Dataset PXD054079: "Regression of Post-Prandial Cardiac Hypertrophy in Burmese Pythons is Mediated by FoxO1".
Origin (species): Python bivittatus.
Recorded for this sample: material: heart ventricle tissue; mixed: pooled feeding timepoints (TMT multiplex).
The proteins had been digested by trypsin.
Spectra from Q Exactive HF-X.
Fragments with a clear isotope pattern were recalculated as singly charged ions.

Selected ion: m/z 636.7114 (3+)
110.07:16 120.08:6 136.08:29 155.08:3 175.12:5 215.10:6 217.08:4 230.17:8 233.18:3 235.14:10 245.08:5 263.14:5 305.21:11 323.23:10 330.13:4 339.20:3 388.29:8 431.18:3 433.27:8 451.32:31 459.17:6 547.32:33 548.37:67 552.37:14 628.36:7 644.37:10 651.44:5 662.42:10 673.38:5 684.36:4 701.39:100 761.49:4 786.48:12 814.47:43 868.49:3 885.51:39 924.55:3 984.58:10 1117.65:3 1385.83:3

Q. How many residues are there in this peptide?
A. Its length is 12 residues.

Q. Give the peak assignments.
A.
- b_4, 701.39
- y_2, 548.37
- b_5, 814.47
- b_6, 885.51
- b_2, 547.32
- y_1, 451.32
- imm Y, 136.08
- a_5, 786.48
- whole tag, 305.21
- y_3, 662.42
- b_7, 984.58
- internal VY-28, 235.14
- b_3, 644.37
- b_1, 433.27
- internal VY, 263.14
- b_4-17, 684.36
- y_4, 761.49
- internal PGIA, 339.20
- y_5, 924.55
- b_6-17, 868.49
- internal PG, 155.08

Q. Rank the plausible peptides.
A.
1. (+304.21)-QNPGIAVYVNPK(+304.21) [99%]